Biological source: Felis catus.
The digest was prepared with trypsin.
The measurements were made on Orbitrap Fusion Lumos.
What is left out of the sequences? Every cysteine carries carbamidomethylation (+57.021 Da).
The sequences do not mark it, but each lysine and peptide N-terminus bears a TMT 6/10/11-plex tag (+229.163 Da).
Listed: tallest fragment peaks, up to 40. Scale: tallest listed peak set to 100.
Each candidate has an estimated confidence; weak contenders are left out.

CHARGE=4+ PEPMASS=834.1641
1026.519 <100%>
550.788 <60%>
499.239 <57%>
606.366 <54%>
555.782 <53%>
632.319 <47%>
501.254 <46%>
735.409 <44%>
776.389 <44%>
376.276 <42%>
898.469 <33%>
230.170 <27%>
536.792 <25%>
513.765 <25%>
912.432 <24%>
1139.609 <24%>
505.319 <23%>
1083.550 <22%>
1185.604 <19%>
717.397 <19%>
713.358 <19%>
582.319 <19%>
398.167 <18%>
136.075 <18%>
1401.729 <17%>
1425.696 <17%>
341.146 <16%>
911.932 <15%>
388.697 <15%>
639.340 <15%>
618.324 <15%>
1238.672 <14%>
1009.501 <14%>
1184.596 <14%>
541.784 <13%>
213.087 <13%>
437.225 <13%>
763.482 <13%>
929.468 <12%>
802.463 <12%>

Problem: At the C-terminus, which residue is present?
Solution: K, lysine.

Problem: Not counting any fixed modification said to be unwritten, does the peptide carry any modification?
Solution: Yes. Modification entry: oxidation on M6.

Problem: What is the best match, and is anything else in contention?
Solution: {"HSQGPM[+15.9949]NLLSDPDQGVEVTGQYETEK": 0.99}

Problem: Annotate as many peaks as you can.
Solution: 1026.519 = y6, 499.239 = b7++, 606.366 = y3, 555.782 = b8++, 735.409 = y4, 776.389 = y12-NH3++, 376.276 = y1, 898.469 = y5, 230.170 = cleaved tag, 513.765 = y6++, 912.432 = b15++ M+1, 505.319 = y2, 1083.550 = y7, 1185.604 = y8 M+1, 717.397 = y4-H2O, 713.358 = b11++, 582.319 = b3, 398.167 = internal PDQG, 136.075 = imm. Y, 1425.696 = b11, 341.146 = internal PDQ, 911.932 = b15++, 639.340 = b4, 1009.501 = y6-NH3, 1184.596 = y8, 213.087 = internal DP